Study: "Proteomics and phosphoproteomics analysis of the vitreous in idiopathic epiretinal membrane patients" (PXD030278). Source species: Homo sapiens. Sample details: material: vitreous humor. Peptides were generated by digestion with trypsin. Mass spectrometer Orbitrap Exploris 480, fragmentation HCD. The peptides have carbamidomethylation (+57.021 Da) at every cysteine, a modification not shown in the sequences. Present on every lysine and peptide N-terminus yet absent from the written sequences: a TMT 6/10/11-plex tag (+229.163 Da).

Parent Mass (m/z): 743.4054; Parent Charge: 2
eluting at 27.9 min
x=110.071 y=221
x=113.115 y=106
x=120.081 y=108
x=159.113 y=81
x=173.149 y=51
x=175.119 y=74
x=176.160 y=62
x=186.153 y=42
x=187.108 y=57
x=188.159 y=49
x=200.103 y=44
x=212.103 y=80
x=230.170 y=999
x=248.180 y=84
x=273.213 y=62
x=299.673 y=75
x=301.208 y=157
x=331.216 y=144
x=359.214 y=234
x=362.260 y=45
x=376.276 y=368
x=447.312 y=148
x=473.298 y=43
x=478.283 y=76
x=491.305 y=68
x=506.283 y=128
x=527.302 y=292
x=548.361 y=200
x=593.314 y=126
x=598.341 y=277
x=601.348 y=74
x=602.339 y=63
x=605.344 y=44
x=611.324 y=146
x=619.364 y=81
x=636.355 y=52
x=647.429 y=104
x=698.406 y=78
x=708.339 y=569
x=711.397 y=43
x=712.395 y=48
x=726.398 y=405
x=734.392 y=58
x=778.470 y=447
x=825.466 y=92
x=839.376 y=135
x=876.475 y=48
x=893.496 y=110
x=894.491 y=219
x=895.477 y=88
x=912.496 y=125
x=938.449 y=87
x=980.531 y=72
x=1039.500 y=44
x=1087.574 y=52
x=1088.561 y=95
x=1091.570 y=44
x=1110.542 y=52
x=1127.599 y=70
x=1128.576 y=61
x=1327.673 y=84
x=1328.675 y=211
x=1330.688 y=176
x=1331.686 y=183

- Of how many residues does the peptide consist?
  Its length is 9 residues.

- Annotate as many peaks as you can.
  120.081 imm F
230.170 whole tag
331.216 a1
359.214 b1
376.276 y1
447.312 y2
478.283 a2
506.283 b2
548.361 y3
593.314 b3
647.429 y4
708.339 b4
778.470 y5
839.376 b5
876.475 y6-17
893.496 y6
938.449 b6
980.531 y7
1039.500 b7
1110.542 b8
1127.599 y8

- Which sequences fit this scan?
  {"EFSN(deam)MVTAK": "near certain, 99%"}

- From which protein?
  Neuroserpin (SERPINI1, Q99574), residues 92 to 100.

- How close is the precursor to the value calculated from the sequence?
  Since the calculated m/z is 743.4048, the error works out to +0.8 ppm.

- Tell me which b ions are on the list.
  b1, b2, b3, b4, b5, b6, b7 and b8.

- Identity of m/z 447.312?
  At m/z 447.312 the ion is y2, which denotes the last 2 residues (AK), charge 1+.